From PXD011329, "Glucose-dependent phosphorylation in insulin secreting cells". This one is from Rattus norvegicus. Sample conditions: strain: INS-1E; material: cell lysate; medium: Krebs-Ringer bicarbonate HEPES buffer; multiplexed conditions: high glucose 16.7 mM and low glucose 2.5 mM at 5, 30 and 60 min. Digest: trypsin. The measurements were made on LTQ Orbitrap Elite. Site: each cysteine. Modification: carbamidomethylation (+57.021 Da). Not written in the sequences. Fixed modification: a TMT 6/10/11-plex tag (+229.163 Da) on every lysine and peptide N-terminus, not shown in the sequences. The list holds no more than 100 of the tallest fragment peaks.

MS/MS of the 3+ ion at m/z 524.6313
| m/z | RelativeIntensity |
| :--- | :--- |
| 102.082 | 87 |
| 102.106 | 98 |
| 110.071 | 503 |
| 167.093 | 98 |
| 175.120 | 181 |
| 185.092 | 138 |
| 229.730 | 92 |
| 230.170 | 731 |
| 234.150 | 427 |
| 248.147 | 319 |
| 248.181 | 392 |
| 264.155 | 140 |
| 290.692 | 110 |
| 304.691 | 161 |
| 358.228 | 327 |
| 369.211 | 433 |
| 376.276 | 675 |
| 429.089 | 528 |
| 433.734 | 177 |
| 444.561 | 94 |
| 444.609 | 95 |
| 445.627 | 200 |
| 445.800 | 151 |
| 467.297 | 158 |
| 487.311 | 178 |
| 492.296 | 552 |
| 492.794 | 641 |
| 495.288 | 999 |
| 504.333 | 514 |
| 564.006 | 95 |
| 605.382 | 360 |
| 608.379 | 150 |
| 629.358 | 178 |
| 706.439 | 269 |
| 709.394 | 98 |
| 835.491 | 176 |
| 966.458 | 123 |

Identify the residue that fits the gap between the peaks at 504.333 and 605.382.
They sit 101.049 apart, and that matches threonine (T) (residue mass 101.048).

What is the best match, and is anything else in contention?
QHLEETTQK
Match probability: 0.99

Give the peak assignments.
376.28  y1 +K
504.33  y2 +Q
605.38  y3 +T
358.23  b1 +Q
495.29  b2 +H
248.15  b2 2+
304.69  b3 2+ +L
369.21  b4 2+ +E
433.73  b5 2+ +E
487.31  y2-NH3
467.30  a2
110.07  imm(H)
230.17  intact tag